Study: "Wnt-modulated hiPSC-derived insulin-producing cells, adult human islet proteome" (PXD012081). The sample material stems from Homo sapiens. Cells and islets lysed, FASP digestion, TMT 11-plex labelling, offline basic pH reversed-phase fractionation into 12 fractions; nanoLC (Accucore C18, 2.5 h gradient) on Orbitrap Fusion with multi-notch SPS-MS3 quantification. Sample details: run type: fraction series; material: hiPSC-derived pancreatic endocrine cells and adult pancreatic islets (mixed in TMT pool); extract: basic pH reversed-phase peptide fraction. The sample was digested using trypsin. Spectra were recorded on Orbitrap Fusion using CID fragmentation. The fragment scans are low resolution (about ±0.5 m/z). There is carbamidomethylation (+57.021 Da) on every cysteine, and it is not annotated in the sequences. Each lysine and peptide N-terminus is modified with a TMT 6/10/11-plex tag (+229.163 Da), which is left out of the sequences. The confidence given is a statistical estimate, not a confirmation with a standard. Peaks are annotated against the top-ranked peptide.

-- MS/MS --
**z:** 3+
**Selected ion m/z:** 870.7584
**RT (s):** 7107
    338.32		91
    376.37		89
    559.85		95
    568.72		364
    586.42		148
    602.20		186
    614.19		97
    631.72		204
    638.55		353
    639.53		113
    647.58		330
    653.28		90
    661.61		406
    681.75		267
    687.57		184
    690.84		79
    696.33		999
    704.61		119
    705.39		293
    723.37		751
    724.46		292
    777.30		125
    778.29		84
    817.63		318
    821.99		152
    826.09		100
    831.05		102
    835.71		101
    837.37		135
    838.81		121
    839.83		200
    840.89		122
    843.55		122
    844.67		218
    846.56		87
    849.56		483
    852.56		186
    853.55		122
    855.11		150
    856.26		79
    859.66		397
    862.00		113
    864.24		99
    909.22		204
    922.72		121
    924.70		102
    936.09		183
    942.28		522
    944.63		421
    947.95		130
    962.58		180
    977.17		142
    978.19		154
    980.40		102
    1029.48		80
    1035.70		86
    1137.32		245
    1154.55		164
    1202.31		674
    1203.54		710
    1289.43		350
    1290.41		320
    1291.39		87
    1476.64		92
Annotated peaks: 614.19 [y4], 777.30 [y5], 864.24 [y6], 977.17 [y7], 1202.31 [y9], 602.20 [y9 2+], 1289.43 [y10], 852.56 [y13 2+], 944.63 [y15 2+], 723.37 [b4], 568.72 [b8 2+], 661.61 [b9 2+], 704.61 [b10 2+], 817.63 [b12 2+], 1137.32 [b17 2+], 724.46 [b4 isotope], 1290.41 [y10 isotope]
Interpretation: LNEHPSNNWSPQLSYFEYR
Certainty: 0.99
Could also be: none found
PTMs: only the fixed ones
Monoisotopic mass: 2609.2502 Da
Precursor mass error: +1.2 ppm
Explained intensity: 36%
Backbone bonds with an ion: 10 of 18
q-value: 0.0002
Protein match: Laminin subunit gamma-2 (LAMC2, Q13753)
Residues: 319-337
Organism: Homo sapiens
Neutral mass: 2609.253 Da